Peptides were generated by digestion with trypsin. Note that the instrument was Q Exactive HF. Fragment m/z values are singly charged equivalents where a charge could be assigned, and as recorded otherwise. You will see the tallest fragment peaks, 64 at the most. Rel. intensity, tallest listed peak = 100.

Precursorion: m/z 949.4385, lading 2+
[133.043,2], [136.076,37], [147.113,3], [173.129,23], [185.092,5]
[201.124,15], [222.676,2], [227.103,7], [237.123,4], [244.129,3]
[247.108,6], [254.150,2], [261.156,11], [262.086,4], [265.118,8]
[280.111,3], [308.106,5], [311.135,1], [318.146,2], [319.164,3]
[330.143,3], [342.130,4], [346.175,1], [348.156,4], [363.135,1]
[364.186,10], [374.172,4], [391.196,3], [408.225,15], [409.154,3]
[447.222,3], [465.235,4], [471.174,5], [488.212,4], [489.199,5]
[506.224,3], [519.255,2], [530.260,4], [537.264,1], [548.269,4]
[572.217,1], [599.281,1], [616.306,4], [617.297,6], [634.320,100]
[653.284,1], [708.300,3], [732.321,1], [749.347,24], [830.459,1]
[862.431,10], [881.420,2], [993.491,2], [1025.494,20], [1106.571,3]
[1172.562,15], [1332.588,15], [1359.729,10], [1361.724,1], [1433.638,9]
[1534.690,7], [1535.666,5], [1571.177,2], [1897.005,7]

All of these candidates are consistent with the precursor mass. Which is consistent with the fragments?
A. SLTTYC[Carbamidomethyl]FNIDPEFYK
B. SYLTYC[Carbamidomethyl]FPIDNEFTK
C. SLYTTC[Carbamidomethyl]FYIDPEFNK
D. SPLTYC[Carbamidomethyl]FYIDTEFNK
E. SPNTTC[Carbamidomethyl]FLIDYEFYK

C fits best. In terms of matched b and y ions, the counts are 5 for A, 5 for B, 15 for C, 5 for D and 3 for E.

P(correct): 0.99
Peak identities: 147.113 -> y1, 261.156 -> y2, 408.225 -> y3, 537.264 -> y4, 634.320 -> y5, 749.347 -> y6, 862.431 -> y7, 1025.494 -> y8, 1172.562 -> y9, 1332.588 -> y10, 1433.638 -> y11, 1534.690 -> y12, 201.124 -> b2, 364.186 -> b3, 465.235 -> b4, 244.129 -> y2-NH3, 391.196 -> y3-NH3, 519.255 -> y4-H2O, 616.306 -> y5-H2O, 617.297 -> y5-NH3, 732.321 -> y6-NH3, 346.175 -> b3-H2O, 447.222 -> b4-H2O, 548.269 -> b5-H2O, 708.300 -> b6-H2O, 173.129 -> a2, 227.103 -> internal-PE, 237.123 -> internal-YT-CO, 247.108 -> internal-YT-H2O, 262.086 -> internal-TC[Carbamidomethyl], 265.118 -> internal-YT, 280.111 -> internal-C[Carbamidomethyl]F-CO, 308.106 -> internal-C[Carbamidomethyl]F, 342.130 -> internal-DPE, 363.135 -> internal-TTC[Carbamidomethyl], 374.172 -> internal-PEF, 409.154 -> internal-TC[Carbamidomethyl]F, 488.212 -> internal-PEFN, 489.199 -> internal-DPEF, 572.217 -> internal-TC[Carbamidomethyl]FY, 133.043 -> imm(C(cam)), 136.076 -> imm(Y)